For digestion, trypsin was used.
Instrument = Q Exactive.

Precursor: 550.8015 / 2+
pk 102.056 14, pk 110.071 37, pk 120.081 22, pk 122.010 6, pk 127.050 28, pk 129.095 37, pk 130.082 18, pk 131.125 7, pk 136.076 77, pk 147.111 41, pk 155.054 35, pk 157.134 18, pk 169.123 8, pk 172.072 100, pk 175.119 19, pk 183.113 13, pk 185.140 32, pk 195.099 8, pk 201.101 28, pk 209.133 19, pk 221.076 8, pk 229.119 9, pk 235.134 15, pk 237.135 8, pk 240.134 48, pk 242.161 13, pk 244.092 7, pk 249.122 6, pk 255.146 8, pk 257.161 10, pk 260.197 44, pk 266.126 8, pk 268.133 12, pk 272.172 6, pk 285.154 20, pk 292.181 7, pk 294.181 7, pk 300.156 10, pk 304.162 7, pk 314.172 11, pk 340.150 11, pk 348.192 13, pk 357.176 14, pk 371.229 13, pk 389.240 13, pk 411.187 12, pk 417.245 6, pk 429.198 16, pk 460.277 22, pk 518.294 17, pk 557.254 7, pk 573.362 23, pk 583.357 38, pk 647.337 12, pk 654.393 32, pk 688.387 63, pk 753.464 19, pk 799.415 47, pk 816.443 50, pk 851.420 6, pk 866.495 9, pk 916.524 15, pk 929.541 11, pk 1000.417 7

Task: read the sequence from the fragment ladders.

The precursor's neutral mass is 1099.588 Da, given m/z 550.8015 and charge 2+.

The y series goes from the C-terminus, and its starting value is water plus a proton (19.018):
y1 147.111: +128.093 = K
y2 260.197: +113.086 = L/I
y3 389.240: +129.043 = E
y4 460.277: +71.037 = A
y5 573.362: +113.085 = L/I
y6 688.387: +115.025 = D
y7 816.443: +128.056 = Q
y8 929.541: +113.098 = L/I
From: last y ion; to: whole peptide (MH+); difference: 171.05 = a mass that would fit G + N

b ladder, read from the N-terminal end, beginning with a proton (1.007):
b2 172.072: +171.065 = a mass that would fit G + N
b3 285.154: +113.082 = L/I

Putting the steps together: {171.065}LQDLAELK. This is not a full sequence. I and L are not distinguished.

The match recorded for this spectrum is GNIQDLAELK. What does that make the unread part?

171.065 Da is GN, whose residues add up to 171.064.
The whole peptide comes to 1099.587 Da, against 1099.588 measured.

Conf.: 99%
Annotation:
* 172.072 = b2
* 688.387 = y6
* 816.443 = y7
* 799.415 = y7-NH3
* 260.197 = y2
* 147.111 = y1
* 573.362 = y5
* 460.277 = y4
* 285.154 = b3
* 429.198 = int(DLAE)
* 102.056 = imm(E)
* 357.176 = int(IQD)
* 371.229 = y3-H2O
* 389.240 = y3
* 268.133 = b3-NH3
* 314.172 = int(LAE)
* 929.541 = y8
* 300.156 = int(DLA)
* 257.161 = a3